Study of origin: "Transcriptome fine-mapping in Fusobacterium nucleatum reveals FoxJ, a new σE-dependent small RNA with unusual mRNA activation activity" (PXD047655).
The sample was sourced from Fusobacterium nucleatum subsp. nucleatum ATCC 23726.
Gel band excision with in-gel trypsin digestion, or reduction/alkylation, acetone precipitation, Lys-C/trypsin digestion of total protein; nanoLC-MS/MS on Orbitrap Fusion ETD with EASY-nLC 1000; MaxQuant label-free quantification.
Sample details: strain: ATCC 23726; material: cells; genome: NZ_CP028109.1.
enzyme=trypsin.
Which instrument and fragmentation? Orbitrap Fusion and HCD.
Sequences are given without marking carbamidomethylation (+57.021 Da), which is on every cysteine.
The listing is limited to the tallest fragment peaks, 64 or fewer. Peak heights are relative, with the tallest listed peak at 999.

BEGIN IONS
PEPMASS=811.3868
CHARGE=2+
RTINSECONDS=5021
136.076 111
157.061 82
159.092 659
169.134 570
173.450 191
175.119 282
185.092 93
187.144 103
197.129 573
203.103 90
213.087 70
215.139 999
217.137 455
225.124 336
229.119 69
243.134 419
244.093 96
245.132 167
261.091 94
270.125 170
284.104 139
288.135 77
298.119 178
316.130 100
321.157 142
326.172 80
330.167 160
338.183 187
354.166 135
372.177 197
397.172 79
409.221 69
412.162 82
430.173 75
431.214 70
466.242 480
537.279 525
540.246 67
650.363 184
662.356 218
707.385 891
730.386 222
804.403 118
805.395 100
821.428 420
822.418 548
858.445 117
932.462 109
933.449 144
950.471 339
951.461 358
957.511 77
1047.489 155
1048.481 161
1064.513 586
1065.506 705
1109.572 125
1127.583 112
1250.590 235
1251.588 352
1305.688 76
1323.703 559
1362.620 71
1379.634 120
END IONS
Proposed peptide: ELEWNENGLAGAYR (0.99)
Elemental formula: C71H104N20O24
Precursor error: +3.6 ppm
Share of listed intensity explained: 57%
Cleavages seen: 12 of 13
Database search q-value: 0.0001
Source protein: Leucine--tRNA ligase (leuS, Q8RIQ3)
Organism: Fusobacterium nucleatum
Measured neutral mass: 1620.759 Da
Residues the ladder does not order: E1-L2
Fragment matches: 136.076 imm(Y), 159.092 imm(W), 175.119 y1, 215.139 a2, 225.124 b2-H2O, 243.134 b2, 244.093 int. NE, 288.135 int. EW-CO, 298.119 int. EW-H2O, 316.130 int. EW, 321.157 y2-NH3, 338.183 y2, 354.166 b3-H2O, 372.177 b3, 409.221 y3, 412.162 int. EWN-H2O, 430.173 int. EWN, 466.242 y4, 537.279 y5, 540.246 b4-H2O, 650.363 y6, 707.385 y7, 804.403 y8-NH3, 821.428 y8, 932.462 y9-H2O, 933.449 y9-NH3, 950.471 y9, 1047.489 y10-NH3, 1064.513 y10, 1250.590 y11, 1251.588 y11 13C, 1362.620 y12-NH3, 1379.634 y12